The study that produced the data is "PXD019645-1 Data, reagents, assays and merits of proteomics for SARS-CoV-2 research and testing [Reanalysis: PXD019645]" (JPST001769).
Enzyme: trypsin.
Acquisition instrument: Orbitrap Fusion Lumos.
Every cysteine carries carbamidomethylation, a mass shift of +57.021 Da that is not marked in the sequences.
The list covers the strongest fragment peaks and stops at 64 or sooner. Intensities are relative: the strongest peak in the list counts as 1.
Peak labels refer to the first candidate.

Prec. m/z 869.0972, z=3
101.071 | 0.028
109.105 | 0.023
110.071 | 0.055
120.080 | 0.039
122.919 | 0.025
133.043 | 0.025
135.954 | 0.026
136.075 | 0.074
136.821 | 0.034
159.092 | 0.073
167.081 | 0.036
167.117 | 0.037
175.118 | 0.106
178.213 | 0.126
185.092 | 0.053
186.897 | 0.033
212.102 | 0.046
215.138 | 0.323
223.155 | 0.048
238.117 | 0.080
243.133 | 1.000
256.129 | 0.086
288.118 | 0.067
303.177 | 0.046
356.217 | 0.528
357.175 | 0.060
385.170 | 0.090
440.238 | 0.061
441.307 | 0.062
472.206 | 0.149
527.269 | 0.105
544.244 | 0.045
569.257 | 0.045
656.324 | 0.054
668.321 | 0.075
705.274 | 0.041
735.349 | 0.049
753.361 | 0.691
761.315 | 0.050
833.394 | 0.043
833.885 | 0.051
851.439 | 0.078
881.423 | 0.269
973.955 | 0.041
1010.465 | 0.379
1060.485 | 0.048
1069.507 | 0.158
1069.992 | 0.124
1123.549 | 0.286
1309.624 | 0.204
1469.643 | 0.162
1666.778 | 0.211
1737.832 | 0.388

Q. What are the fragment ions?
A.
m/z 175.118: y1 +R
m/z 303.177: y2 +Q
m/z 440.238: y3 +H
m/z 527.269: y4 +S
m/z 753.361: y6 +PE
m/z 881.423: y7 +Q
m/z 1010.465: y8 +E
m/z 1123.549: y9 +L
m/z 1309.624: y10 +W
m/z 1469.643: y11 +C
m/z 833.394: y13^2+ +PV
m/z 243.133: b2 +LE
m/z 356.217: b3 +L
m/z 735.349: y6-18
m/z 1060.485: y18-17^2+
m/z 215.138: a2
m/z 167.081: int. PS-18
m/z 185.092: int. PS
m/z 238.117: int. PSA-18
m/z 256.129: int. PSA
m/z 288.118: int. SAE
m/z 385.170: int. PSAE
m/z 472.206: int. PSAES
m/z 569.257: int. PSAESP
m/z 656.324: int. PVCWL
m/z 101.071: immonium Q
m/z 110.071: immonium H
m/z 133.043: immonium C(cam)
m/z 159.092: immonium W

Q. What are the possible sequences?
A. LELLPSAESPVCWLEQPESHQR, 99%

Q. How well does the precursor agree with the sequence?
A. Error in ppm: +2.1 (calculated m/z 869.0954).

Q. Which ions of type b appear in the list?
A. b2 and b3.

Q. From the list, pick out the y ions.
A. y1, y2, y3, y4, y6, y7, y8, y9, y10, y11 and y13.